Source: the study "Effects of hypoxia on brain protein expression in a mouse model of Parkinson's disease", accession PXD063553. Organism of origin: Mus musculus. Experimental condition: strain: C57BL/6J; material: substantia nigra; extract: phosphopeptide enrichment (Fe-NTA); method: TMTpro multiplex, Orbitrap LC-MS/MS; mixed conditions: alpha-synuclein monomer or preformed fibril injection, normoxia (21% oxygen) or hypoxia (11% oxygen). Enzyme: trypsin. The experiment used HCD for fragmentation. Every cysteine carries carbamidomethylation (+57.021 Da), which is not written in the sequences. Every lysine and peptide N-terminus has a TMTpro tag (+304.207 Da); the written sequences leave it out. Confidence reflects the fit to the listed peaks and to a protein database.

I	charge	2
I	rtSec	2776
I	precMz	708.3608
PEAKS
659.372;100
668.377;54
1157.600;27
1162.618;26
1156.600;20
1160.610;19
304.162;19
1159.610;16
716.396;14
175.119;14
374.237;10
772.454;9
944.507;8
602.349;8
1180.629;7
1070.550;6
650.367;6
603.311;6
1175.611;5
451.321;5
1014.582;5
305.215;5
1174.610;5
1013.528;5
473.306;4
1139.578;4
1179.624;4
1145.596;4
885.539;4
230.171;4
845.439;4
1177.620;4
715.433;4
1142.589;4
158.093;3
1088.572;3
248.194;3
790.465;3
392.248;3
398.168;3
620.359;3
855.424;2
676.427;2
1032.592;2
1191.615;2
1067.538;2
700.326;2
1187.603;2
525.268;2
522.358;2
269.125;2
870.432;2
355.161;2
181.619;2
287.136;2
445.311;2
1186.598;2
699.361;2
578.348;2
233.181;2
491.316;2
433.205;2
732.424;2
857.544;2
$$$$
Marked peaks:
y1-NH3: 158.093
y1: 175.119
y2-NH3: 287.136
y2: 304.162
whole tag: 305.215
y3: 433.205
b2-H3PO4: 473.306
b3-H3PO4: 602.349
y5: 603.311
prec-H3PO4^2: 659.372
prec-H2O^2: 699.361
b3: 700.326
b4-H3PO4: 715.433
y6: 716.396
b5-H3PO4: 772.454
y7: 845.439
b5: 870.432
b6-H3PO4: 885.539
y8: 944.507
b7-H3PO4: 1014.582
Matches:
1. S[+79.9663]VELGLEER (prob. 99%)
Calculated monoisotopic mass: 1414.7030 Da | Source protein: Adenylate cyclase type 5 (Adcy5, P84309) | Neutral mass: 1414.707 Da